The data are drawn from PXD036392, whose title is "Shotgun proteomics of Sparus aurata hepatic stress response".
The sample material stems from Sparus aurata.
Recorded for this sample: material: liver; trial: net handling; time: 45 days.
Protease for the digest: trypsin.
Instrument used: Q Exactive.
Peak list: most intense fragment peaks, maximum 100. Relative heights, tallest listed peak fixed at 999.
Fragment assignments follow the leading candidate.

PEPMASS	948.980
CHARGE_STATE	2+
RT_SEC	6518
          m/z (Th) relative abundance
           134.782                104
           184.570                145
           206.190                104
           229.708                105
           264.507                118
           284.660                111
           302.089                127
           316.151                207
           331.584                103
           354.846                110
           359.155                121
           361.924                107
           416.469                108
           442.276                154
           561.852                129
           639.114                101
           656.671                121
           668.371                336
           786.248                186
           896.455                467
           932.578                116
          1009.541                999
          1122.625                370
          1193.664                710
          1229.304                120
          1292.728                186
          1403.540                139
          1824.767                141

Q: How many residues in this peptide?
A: The peptide is 17 residues long.

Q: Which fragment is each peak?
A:
ion	m/z
b3	316.151
y4	442.276
y6	668.371
y8	896.455
y9	1009.541
y10	1122.625
y11	1193.664
y12	1292.728

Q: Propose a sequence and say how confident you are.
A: SLDEC[+57.0215]VAILNNPELGPR 99%